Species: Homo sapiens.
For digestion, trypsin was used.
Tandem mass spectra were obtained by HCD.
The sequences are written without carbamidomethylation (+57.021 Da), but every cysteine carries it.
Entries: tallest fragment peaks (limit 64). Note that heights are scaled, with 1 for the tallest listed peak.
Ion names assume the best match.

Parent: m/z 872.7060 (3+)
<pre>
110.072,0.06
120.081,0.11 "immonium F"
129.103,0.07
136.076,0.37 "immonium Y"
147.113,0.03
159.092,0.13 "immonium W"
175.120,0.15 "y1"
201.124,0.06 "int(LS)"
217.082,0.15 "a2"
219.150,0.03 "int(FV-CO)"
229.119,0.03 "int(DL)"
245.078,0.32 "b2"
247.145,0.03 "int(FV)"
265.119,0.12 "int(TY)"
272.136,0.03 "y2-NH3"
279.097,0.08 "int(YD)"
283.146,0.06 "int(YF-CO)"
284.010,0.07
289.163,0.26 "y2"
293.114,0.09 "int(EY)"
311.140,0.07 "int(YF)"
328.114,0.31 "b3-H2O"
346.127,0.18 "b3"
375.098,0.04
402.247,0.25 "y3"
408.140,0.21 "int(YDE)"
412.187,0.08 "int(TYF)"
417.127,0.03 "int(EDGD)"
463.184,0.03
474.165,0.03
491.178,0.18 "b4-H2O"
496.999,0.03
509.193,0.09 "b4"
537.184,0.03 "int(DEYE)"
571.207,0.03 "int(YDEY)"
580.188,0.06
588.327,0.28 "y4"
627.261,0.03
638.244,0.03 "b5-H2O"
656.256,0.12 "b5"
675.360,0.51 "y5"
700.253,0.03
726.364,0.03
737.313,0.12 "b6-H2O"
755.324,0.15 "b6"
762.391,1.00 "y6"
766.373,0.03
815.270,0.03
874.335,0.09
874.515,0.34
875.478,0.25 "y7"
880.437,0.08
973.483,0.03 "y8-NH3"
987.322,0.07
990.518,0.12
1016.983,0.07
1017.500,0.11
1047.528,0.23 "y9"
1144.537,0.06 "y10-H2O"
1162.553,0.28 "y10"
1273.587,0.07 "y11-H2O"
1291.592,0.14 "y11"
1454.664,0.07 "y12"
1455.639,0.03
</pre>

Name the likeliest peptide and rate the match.
DETYFVYDEYEDGDLSSWINR (prob. 0.99)

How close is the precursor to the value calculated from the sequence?
Compared with the calculated m/z (872.7065), the error amounts to -0.5 ppm.

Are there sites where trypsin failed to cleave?
There are none.

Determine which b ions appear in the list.
b2, b3, b4, b5 and b6.